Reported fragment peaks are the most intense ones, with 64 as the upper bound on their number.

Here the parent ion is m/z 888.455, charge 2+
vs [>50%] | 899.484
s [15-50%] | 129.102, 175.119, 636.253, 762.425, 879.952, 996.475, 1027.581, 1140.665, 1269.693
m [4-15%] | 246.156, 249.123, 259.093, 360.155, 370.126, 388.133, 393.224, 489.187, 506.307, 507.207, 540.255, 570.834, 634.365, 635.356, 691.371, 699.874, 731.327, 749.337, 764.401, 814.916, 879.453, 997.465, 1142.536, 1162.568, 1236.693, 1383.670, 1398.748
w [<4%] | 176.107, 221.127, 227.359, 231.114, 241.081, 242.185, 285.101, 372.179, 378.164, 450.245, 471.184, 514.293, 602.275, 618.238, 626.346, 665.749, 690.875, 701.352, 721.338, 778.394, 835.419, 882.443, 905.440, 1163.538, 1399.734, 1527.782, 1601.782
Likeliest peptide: FTEEELKHQQLFAR (99%)
Modified residues: none; Formula: C80H122N22O24; Intensity explained: 86%; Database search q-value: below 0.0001
Peak assignments:
175.119: y1
246.156: y2
393.224: y3
506.307: y4
634.365: y5
762.425: y6
899.484: y7
450.245: y7²⁺
1027.581: y8
514.293: y8²⁺
1140.665: y9
570.834: y9²⁺
1269.693: y10
635.356: y10²⁺
1398.748: y11
699.874: y11²⁺
1527.782: y12
764.401: y12²⁺
814.916: y13²⁺
249.123: b2
378.164: b3
507.207: b4
636.253: b5
749.337: b6
1142.536: b9
1383.670: b11
1601.782: b13
626.346: y10-H2O²⁺
690.875: y11-H2O²⁺
691.371: y11-NH3²⁺
231.114: b2-H2O
360.155: b3-H2O
618.238: b5-H2O
731.327: b6-H2O
996.475: b8-H2O
997.465: b8-NH3
221.127: a2
721.338: a6
879.453: p-H2O²⁺
879.952: p-NH3²⁺
241.081: internal EE-H2O
242.185: internal LK
259.093: internal EE
370.126: internal EEE-H2O
372.179: internal EEL
388.133: internal EEE

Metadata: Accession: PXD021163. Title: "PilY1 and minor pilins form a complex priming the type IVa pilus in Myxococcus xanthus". Organism of origin: Myxococcus xanthus DK 1622. Sample conditions: strain: DK1622 derivative. Enzyme used for proteolysis: trypsin. The spectra were recorded on Q Exactive.